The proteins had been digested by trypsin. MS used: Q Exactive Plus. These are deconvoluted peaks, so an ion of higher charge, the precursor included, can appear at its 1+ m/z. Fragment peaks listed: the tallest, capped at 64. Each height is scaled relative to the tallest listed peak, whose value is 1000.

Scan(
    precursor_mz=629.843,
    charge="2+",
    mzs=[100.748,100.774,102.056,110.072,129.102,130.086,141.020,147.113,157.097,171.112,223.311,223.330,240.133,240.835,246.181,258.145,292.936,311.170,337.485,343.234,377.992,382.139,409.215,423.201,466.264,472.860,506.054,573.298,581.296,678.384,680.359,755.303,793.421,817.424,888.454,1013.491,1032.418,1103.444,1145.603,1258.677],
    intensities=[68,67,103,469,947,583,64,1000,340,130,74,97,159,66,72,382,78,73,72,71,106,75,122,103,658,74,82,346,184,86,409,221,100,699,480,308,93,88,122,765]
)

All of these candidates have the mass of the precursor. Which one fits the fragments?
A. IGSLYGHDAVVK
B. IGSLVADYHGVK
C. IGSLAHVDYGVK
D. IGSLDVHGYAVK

C

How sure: very high, 99%
Assigned peaks: 110.072 immonium H, 129.102 y1-H2O, 130.086 y1-NH3, 147.113 y1, 157.097 internal-GV, 171.112 b2, 240.133 b3-H2O, 246.181 y2, 258.145 b3, 409.215 y7²⁺, 423.201 internal-AHVD, 466.264 y4, 573.298 y11²⁺, 581.296 y5, 678.384 b7, 680.359 y6, 793.421 b8, 817.424 y7, 888.454 y8, 1013.491 b10, 1145.603 y11, 1258.677 precursor